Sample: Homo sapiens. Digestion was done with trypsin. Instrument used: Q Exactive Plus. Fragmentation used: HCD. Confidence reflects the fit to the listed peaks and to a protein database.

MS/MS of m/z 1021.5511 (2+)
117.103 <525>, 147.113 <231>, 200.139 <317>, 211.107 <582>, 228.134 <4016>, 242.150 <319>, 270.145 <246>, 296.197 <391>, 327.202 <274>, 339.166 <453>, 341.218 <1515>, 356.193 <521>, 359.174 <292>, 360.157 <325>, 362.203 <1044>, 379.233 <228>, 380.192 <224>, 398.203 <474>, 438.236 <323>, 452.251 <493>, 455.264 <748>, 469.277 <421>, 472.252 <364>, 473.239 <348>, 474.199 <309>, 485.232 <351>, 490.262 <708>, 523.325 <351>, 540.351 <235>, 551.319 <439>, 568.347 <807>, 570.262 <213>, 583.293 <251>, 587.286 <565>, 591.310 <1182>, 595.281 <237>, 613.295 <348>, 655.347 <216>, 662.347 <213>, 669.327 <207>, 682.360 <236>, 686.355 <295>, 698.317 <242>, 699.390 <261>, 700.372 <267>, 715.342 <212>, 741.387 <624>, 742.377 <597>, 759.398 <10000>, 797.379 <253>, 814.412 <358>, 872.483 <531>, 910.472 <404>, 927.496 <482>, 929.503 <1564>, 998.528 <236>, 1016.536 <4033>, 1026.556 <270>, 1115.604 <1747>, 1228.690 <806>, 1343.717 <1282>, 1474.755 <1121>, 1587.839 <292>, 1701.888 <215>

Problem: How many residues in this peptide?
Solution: 19 residues in total.

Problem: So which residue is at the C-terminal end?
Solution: Lysine (K).

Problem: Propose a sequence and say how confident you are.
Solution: VQLNLMDLVSGIPATQSQK
P(correct): 0.99

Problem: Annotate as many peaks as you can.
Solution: y1 = 147.11, y3 = 362.20, y4 = 490.26, y5 = 591.31, y6 = 662.35, y7 = 759.40, y8 = 872.48, y9 = 929.50, y10 = 1016.54, y11 = 1115.60, y12 = 1228.69, y13 = 1343.72, y14 = 1474.76, y15 = 1587.84, y16 = 1701.89, b2 = 228.13, b3 = 341.22, b4 = 455.26, b5 = 568.35, b6 = 699.39, b7 = 814.41, b8 = 927.50, b9 = 1026.56, y4-H2O = 472.25, y4-NH3 = 473.24, y7-H2O = 741.39, y7-NH3 = 742.38, y10-H2O = 998.53, b2-NH3 = 211.11, b4-NH3 = 438.24, b5-NH3 = 551.32, b6-NH3 = 682.36, b7-NH3 = 797.38, b8-NH3 = 910.47, a2 = 200.14, a5 = 540.35, internal QL = 242.15, internal PAT = 270.15, internal QLN = 356.19, internal NLM = 359.17, internal LMD = 360.16, internal PATQ = 398.20, internal QLNL = 469.28, internal NLMD = 474.20, internal PATQS = 485.23, internal PATQSQ = 613.30

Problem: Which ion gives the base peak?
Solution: m/z 759.398 is due to y7, that is, the last 7 residues (PATQSQK), charge 1+.